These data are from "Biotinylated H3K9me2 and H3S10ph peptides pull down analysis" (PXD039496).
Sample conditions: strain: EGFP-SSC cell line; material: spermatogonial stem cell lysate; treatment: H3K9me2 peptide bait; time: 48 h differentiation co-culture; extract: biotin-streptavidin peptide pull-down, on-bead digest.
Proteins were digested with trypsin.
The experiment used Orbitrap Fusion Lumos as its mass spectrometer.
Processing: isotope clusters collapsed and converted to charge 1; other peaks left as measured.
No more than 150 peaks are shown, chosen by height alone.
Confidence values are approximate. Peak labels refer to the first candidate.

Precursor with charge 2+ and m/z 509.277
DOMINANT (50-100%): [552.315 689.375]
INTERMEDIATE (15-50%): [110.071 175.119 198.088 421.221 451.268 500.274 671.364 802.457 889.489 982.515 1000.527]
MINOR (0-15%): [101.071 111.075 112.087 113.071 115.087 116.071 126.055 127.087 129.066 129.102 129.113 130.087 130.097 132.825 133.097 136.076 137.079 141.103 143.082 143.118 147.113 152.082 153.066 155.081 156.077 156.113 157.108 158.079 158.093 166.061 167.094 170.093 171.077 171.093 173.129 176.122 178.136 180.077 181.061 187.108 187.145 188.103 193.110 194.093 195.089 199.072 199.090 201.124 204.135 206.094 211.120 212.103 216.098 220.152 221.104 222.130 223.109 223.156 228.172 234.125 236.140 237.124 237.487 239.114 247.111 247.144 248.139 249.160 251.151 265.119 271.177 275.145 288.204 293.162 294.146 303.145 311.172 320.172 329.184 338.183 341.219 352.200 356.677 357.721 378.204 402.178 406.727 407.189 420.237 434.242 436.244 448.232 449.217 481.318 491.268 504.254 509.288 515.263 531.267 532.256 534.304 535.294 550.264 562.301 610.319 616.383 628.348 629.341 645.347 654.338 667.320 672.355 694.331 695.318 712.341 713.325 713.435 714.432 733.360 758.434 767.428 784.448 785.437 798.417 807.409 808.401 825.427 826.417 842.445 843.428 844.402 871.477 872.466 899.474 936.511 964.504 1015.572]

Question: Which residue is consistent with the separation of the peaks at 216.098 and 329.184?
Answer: The residue matching the gap of 113.086 is leucine or isoleucine (L/I), residue mass 113.084.

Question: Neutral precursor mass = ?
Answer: 1016.539 Da, i.e. (m/z − 1.00728) × 2.

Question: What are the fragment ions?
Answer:
175.119,y1
288.204,y2
451.268,y3
552.315,y4
689.375,y5
802.457,y6
889.489,y7
216.098,b2
329.184,b3
157.108,y1-H2O
158.093,y1-NH3
271.177,y2-NH3
434.242,y3-NH3
534.304,y4-H2O
671.364,y5-H2O
784.448,y6-H2O
785.437,y6-NH3
871.477,y7-H2O
872.466,y7-NH3
436.244,y7-H2O++
198.088,b2-H2O
199.072,b2-NH3
311.172,b3-H2O
448.232,b4-H2O
449.217,b4-NH3
550.264,b5-NH3
275.145,b5-H2O++
712.341,b6-H2O
713.325,b6-NH3
356.677,b6-H2O++
825.427,b7-H2O
826.417,b7-NH3
101.071,a1
188.103,a2
500.274,precursor-H2O++
173.129,internal SL-CO
201.124,internal SL
211.120,internal HT-CO
221.104,internal HT-H2O
223.156,internal LH-CO
237.124,internal TY-CO
239.114,internal HT
251.151,internal LH
265.119,internal TY
320.172,internal SLH-H2O
338.183,internal SLH
352.200,internal LHT
378.204,internal TYL
402.178,internal HTY
515.263,internal LHTY
110.071,immonium H
112.087,immonium R-NH3
129.113,immonium R
136.076,immonium Y
111.075,immonium H iso1
137.079,immonium Y iso1
176.122,y1 iso1
199.090,b2-H2O iso1

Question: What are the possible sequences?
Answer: QSLHTYLR
Conf.: firm
Alternative assignments: none found

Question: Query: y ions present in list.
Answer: y1, y2, y3, y4, y5, y6 and y7.

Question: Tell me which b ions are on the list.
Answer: b2 and b3.

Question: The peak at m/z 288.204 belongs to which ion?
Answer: That peak, m/z 288.204, is y2: the last 2 residues (LR), charge 1+.

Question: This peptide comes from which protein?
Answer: Nucleolar protein 56 (Nop56, Q9D6Z1), residues 279 to 286.